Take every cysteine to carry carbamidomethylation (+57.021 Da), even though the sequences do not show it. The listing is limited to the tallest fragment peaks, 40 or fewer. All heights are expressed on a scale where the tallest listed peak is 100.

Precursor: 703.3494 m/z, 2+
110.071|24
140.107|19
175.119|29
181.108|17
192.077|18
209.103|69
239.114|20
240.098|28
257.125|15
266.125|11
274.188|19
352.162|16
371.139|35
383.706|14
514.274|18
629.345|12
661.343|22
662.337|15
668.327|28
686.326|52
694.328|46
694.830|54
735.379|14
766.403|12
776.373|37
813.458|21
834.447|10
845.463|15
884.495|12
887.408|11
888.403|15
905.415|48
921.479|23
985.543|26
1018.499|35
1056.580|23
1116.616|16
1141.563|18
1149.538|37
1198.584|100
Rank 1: CESK(prop)K(prop)FGGPGAR
Confidence: low
Peak identities: y_1 (175.119), y_6 (514.274), y_7 (661.343), p-NH3²⁺ (694.830), y_8 (845.463), y_10 (1116.616)

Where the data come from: The study's record names Escherichia coli and Homo sapiens. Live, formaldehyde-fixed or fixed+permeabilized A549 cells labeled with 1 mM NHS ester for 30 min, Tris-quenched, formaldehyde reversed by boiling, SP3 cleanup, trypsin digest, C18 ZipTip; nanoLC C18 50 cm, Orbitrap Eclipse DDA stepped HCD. Recorded for this sample: strain: A549; material: cells; treatment: 4% formaldehyde fixation; dose: 1 mM labeling reagent; time: 30 min labeling; medium: Ham's F-12K with 10% FBS. Protein cleavage by trypsin. Instrument: Orbitrap Eclipse, HCD.